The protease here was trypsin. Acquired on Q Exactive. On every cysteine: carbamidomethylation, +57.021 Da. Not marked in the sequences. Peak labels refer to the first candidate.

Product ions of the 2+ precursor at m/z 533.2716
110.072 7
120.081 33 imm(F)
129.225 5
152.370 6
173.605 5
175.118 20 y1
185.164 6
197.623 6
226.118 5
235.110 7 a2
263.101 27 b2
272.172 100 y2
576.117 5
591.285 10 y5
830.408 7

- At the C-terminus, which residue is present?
  Arginine, R.

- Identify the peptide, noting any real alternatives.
  FDLVGFDPR [99%]

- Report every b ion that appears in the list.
  b2.

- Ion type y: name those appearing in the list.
  y1, y2 and y5.